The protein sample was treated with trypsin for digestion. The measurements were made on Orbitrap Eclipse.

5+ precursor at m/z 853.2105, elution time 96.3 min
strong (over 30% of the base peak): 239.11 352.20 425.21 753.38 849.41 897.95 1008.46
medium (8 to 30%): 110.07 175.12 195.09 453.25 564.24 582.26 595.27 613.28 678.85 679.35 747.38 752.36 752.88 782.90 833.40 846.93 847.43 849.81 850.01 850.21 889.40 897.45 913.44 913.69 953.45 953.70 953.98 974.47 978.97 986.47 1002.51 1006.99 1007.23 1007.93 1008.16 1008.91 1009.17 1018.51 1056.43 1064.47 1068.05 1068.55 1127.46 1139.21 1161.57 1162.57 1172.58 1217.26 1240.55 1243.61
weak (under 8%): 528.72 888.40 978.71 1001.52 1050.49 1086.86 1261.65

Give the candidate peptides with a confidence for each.
THLTC(cam)PC(cam)GEAITGKDEDELVELTQAHLASVHPGLEYDR
Confidence: 99%

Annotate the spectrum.
849.41 = y7+, 425.21 = y7++, 239.11 = b2+, 352.20 = b3+, 897.95 = y16++ 13C, 1018.51 = y18++, 747.38 = y13++, 897.45 = y16++, 1068.55 = y19++ 13C, 110.07 = H immonium, 613.28 = b5+, 752.36 = y6+, 782.90 = y14++, 1007.93 = b18++, 1064.47 = b19++, 850.21 = p-NH3^5 13C2, 1068.05 = y19++, 1217.26 = y33+++, 986.47 = y8+, 1243.61 = y11+, 1127.46 = b10+, 175.12 = y1+, 1240.55 = b11+, 679.35 = y18+++, 1008.16 = y27+++, 1056.43 = b9+, 846.93 = y15++, 678.85 = y12++, 849.81 = p-NH3^5, 595.27 = b5-H2O+, 582.26 = y4+, 850.01 = p-NH3^5 13C, 564.24 = b10++, 1172.58 = y10+, 974.47 = y26+++, 453.25 = b4+, 528.72 = b9++

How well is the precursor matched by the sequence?
m/z (calc) = 853.2084; error = +2.5 ppm.

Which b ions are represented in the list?
b2, b3, b4, b5, b9, b10, b11, b18 and b19.

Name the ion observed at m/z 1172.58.
At m/z 1172.58: y10+, corresponding to the last 10 residues (SVHPGLEYDR), charge 1+.

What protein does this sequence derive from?
DUF1059 domain-containing protein (CAB90_01305, A0A2I7W5P1), residues 3 to 40 (shared; other genes: 1).